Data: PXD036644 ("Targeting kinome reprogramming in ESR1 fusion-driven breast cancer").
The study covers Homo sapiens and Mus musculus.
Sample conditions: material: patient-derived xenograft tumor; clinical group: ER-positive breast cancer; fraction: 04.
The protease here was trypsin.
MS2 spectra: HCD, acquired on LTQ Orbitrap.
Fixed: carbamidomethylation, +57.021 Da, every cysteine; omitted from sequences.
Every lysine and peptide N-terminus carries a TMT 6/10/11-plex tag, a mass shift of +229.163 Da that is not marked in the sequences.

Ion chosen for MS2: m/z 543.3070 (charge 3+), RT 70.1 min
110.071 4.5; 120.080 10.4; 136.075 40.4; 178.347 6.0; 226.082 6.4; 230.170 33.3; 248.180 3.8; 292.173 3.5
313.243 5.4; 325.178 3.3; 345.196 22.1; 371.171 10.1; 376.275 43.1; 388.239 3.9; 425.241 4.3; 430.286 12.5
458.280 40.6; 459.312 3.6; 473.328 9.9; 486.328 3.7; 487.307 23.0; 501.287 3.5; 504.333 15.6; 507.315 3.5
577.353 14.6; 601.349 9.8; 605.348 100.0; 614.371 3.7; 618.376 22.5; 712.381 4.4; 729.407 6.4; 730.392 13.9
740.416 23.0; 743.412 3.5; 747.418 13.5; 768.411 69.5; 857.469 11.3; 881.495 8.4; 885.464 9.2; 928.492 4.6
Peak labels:
- 120.080: immonium F
- 136.075: immonium Y
- 230.170: cleaved tag
- 345.196: b1
- 376.275: y1
- 430.286: a2
- 458.280: b2
- 487.307: y2-NH3
- 504.333: y2
- 577.353: a3
- 601.349: y3-NH3
- 605.348: b3
- 618.376: y3
- 729.407: y4-H2O
- 730.392: y4-NH3
- 740.416: a4
- 747.418: y4
- 768.411: b4
- 881.495: b5
Candidate: DIFYIENQK (0.99)
Modified residues: only the fixed ones
Molecular formula: C70[13C]8H120N14[15N]2O21
Calculated mass: 1626.9023 Da
Share of listed intensity explained: 82%
Bond coverage: 8 of 8
From protein: Phosphorylated adapter RNA export protein (PHAX, Q9H814)
Species: Homo sapiens
Precursor neutral mass: 1626.899 Da
Order taken from the database: none